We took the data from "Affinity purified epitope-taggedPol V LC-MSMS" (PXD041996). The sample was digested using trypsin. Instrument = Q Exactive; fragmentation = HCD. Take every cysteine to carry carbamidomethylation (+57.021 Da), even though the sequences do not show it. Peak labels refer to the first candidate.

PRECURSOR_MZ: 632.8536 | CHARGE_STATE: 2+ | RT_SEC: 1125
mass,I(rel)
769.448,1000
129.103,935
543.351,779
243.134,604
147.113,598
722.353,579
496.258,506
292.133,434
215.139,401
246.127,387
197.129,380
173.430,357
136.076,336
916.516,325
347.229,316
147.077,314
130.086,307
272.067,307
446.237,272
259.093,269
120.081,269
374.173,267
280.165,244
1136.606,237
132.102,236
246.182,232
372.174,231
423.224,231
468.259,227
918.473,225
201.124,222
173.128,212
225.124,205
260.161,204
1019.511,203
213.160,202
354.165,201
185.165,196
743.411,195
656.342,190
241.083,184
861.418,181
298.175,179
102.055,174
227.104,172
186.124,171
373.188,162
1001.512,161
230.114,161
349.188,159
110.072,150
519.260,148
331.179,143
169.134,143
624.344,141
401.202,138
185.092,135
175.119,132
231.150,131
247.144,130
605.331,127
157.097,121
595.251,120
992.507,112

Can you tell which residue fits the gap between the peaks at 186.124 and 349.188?
The residue mass of tyrosine (Y) is 163.063, which matches the gap of 163.064.

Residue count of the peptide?
Its length is 11 residues.

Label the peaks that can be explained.
- 147.11: y(1)
- 246.18: y(2)
- 347.23: y(3)
- 543.35: y(5)
- 769.45: y(7)
- 916.52: y(8)
- 1136.61: y(10)
- 186.12: b(2)
- 349.19: b(3)
- 496.26: b(4)
- 722.35: b(6)
- 918.47: b(8)
- 129.10: y(1)-18
- 130.09: y(1)-17
- 331.18: b(3)-18
- 401.20: b(7)-18(2+)
- 1001.51: b(9)-18
- 468.26: a(4)
- 624.34: p-17(2+)
- 280.17: internal-PVT-18
- 298.18: internal-PVT
- 374.17: internal-FPE
- 423.22: internal-PEPV
- 102.06: immonium E
- 120.08: immonium F
- 136.08: immonium Y

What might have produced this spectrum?
* KGYFPEPVTVK | near certain, 99%

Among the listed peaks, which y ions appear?
y1, y2, y3, y5, y7, y8 and y10.

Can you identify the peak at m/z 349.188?
Identity of m/z 349.188: b(3) - the first 3 residues (KGY), charge 1+.

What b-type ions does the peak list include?
b2, b3, b4, b6 and b8.

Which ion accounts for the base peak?
You are looking at y(7) at m/z 769.448, which corresponds to the last 7 residues (PEPVTVK), charge 1+.